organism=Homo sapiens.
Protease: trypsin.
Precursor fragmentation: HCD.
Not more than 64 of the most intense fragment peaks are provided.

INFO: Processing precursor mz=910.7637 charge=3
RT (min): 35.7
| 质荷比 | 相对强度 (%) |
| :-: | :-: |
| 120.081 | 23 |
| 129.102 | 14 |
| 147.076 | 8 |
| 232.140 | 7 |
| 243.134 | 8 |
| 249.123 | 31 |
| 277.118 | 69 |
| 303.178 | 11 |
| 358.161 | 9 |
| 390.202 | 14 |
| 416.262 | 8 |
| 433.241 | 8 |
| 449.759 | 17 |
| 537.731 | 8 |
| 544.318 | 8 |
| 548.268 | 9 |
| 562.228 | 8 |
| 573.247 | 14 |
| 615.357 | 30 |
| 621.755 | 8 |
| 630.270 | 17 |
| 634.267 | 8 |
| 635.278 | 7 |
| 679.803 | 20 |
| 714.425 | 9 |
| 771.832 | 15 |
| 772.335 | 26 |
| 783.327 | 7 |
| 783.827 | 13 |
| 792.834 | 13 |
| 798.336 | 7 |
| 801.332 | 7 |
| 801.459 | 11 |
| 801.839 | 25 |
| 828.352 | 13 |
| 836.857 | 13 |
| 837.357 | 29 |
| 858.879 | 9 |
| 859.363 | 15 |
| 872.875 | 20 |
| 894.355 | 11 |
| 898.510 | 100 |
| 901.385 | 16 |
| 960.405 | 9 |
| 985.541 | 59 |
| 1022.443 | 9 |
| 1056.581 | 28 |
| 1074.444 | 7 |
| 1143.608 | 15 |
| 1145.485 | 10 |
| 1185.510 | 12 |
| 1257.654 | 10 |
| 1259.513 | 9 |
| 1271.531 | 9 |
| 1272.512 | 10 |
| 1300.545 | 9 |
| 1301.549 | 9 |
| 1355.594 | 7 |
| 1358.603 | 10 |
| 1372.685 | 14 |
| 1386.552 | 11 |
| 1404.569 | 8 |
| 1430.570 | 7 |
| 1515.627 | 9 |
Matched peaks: {"232.140": "y_2", "303.178": "y_3", "416.262": "y_4", "449.759": "y_9++", "537.731": "b_9++", "544.318": "y_5", "562.228": "b_4", "573.247": "b_10++", "615.357": "y_6", "621.755": "b_11-NH3++", "630.270": "b_11++", "679.803": "b_12++", "714.425": "y_7", "801.459": "y_8", "859.363": "b_7", "898.510": "y_9", "960.405": "b_8", "985.541": "y_10", "1056.581": "y_11", "1074.444": "b_9", "1143.608": "y_12", "1145.485": "b_10", "1257.654": "y_13", "1259.513": "b_11", "1358.603": "b_12", "1372.685": "y_14"}
Shortlist:
* M[Oxidation]EERPAETNANVDNSASPSVAQLAGR 99%
Chemical formula: C109H180N36O44S; Explained intensity: 46%; Backbone bonds with an ion: 19 of 25; Protein match: CapZ-interacting protein (RCSD1, Q6JBY9)